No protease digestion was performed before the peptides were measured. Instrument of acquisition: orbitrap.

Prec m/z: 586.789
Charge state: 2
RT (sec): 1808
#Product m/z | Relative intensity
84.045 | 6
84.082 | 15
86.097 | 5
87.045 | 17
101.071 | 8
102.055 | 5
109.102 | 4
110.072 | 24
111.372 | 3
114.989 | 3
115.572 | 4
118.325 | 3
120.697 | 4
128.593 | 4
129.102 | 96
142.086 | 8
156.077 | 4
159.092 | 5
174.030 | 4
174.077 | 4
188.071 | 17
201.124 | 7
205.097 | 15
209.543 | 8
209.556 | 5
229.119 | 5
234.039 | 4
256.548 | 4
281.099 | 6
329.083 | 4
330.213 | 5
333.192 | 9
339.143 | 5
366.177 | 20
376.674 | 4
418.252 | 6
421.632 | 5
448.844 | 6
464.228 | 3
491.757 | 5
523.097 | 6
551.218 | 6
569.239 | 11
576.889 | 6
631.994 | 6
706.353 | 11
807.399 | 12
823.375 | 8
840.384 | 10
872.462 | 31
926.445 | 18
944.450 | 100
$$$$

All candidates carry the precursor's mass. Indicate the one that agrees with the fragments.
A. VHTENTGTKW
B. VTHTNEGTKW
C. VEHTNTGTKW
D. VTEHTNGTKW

The peptide is VEHTNTGTKW (C).

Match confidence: very strong, 99%
Peak annotations:
944.450: y8
110.072: H immonium
366.177: b3
926.445: y8-H2O
84.082: K-NH3 immonium
205.097: y1
807.399: y7
706.353: y6
840.384: b8
333.192: y2
201.124: a2
84.045: E-H2O immonium
102.055: E immonium
229.119: b2
159.092: W immonium